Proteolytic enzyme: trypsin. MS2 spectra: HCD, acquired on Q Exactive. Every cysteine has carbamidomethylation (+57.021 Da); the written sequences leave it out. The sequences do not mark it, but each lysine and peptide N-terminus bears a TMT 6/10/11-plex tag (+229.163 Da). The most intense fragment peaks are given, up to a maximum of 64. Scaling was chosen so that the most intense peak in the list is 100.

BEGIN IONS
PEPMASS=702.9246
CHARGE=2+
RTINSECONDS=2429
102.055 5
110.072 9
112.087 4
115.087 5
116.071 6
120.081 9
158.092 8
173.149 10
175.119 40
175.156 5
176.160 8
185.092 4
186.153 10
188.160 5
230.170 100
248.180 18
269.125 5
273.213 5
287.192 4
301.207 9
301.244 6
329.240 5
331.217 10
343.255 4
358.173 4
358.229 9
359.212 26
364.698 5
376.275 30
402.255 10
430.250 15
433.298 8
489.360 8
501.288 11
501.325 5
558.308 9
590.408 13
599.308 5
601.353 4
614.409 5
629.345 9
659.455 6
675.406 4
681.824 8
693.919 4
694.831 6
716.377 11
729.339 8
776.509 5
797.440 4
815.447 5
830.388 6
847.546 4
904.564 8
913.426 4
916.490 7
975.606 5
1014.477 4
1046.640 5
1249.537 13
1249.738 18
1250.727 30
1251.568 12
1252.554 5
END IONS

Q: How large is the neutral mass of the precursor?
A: Using (m/z − 1.00728) × 2, the mass is 1403.835 Da.

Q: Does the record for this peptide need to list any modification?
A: None.

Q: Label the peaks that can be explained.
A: E immonium = 102.055; whole tag = 230.170; a1 = 331.217; b1 = 359.212; y1 = 376.275; a2 = 402.255; b2 = 430.250; y2 = 489.360; b3 = 501.288; b4 = 558.308; y3 = 590.408; a5 = 601.353; b5 = 629.345; precursor-H2O++ = 693.919; b6 = 716.377; y5 = 776.509; b7-H2O = 797.440; b7 = 815.447; y6 = 847.546; y7 = 904.564; b8 = 916.490; y8 = 975.606; y9 = 1046.640

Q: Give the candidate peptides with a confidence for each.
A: {"EAAGASVTLK": 0.99}

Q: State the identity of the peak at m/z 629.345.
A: The identity of the m/z 629.345 peak is b5: the first 5 residues (EAAGA), charge 1+.

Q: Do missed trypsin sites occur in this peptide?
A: None present.

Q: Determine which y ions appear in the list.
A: y1, y2, y3, y5, y6, y7, y8 and y9.